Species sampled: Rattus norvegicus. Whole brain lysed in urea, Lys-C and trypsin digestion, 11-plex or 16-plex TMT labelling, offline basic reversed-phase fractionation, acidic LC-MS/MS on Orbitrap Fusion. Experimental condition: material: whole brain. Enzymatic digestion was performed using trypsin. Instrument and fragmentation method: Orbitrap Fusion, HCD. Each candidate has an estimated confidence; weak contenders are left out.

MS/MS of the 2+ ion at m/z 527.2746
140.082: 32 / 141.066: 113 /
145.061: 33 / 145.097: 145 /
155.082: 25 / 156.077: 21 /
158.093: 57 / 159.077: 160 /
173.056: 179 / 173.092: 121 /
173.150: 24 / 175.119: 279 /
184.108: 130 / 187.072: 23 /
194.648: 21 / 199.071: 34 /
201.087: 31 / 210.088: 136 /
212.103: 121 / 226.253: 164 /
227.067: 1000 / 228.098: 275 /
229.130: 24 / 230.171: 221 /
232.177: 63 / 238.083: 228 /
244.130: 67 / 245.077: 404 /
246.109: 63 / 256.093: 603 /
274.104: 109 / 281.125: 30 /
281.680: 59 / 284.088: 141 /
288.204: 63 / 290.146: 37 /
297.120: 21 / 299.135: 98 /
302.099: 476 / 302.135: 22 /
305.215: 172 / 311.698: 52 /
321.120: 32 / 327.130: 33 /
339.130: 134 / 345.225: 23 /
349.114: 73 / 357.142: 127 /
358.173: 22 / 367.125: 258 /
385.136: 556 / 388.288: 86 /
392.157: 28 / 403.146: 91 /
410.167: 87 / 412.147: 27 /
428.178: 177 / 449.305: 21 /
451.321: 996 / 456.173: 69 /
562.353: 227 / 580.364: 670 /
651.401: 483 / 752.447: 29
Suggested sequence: [Acetyl]-SDGTAEK[TMTpro] (very high, 99%)
Mods: acetylation on the N-terminus and a TMTpro tag on K7 | Chemical formula: C37[13C]7H73N9[15N]2O18 | Monoisotopic mass: 1052.5311 Da | Precursor error: +3.4 ppm | Intensity explained: 61% | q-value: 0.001 | Stretches of unproven order: S1-D2
Annotated peaks:
ion	m/z
y1	451.321
y2	580.364
y3	651.401
y4	752.447
b2	245.077
b3	302.099
b4	403.146
y2-H2O	562.353
b2-H2O	227.067
b3-H2O	284.088
b4-H2O	385.136
b5-H2O	456.173
a3	274.104
internal GT-H2O	141.066
internal DG-CO	145.061
internal TA-CO	145.097
internal TA-H2O	155.082
internal GT	159.077
internal DG	173.056
internal TA	173.092
internal AE	201.087
internal TAE	302.135
whole tag	305.215